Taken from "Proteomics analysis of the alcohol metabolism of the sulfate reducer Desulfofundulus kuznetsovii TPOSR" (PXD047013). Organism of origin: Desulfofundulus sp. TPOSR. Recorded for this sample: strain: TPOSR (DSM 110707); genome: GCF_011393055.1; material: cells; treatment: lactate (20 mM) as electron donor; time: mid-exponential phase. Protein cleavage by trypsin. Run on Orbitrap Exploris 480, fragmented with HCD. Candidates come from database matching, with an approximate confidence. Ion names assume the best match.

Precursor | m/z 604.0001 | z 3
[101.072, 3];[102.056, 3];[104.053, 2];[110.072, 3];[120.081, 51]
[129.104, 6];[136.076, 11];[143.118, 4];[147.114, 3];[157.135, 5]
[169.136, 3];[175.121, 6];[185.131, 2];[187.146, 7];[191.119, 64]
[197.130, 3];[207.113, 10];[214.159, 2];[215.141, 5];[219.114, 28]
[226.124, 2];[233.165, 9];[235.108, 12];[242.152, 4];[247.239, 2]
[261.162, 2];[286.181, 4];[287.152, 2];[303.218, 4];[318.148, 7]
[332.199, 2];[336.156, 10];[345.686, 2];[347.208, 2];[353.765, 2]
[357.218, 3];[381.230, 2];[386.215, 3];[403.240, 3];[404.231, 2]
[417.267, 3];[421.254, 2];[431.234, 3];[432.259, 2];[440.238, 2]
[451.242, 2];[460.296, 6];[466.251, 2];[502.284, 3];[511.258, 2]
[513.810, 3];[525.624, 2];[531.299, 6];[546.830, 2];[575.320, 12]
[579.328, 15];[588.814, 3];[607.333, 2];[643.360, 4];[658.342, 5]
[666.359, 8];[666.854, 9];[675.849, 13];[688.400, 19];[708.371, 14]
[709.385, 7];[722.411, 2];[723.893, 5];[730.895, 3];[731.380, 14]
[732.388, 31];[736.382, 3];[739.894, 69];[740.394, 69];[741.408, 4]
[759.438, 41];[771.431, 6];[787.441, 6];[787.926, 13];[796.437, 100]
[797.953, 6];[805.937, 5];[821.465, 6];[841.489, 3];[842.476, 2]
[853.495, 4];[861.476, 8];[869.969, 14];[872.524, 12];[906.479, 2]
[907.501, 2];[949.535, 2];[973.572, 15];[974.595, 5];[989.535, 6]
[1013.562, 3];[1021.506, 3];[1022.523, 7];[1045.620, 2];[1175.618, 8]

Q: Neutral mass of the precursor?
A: 1808.978 Da, which is the difference m/z − 1.00728 multiplied by 3.

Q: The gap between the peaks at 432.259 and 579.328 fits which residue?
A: The spacing comes out at 147.069. That corresponds to phenylalanine (F), residue mass 147.068.

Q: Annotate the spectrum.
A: {"147.114": "y1", "303.218": "y2", "432.259": "y3", "579.328": "y4", "708.371": "y5", "821.465": "y6", "1175.618": "y9", "666.359": "y10^2+", "739.894": "y11^2+", "796.437": "y12^2+", "869.969": "y13^2+", "219.114": "b2", "332.199": "b3", "861.476": "b7", "431.234": "b7^2+", "989.535": "b8", "129.104": "y1-H2O", "345.686": "y5-H2O^2+", "466.251": "y7-H2O^2+", "730.895": "y11-H2O^2+", "731.380": "y11-NH3^2+", "787.441": "y12-H2O^2+", "787.926": "y12-NH3^2+", "191.119": "a2", "233.165": "FI-CO internal", "242.152": "QL internal", "261.162": "FI internal", "101.072": "immonium Q", "102.056": "immonium E", "120.081": "immonium F", "740.394": "y11^2+ M+1"}

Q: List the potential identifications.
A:
- AFIFRPEQLEFERK (prob. 90%)
Likely interfering peptide: YATIAIDIATR, charge 2, m/z 604.34; its peaks: y1 175.121, b2 235.108, b3 336.156, y3 347.208, y5 575.320, y6 688.400, y7 759.438, y8 872.524, y9 973.572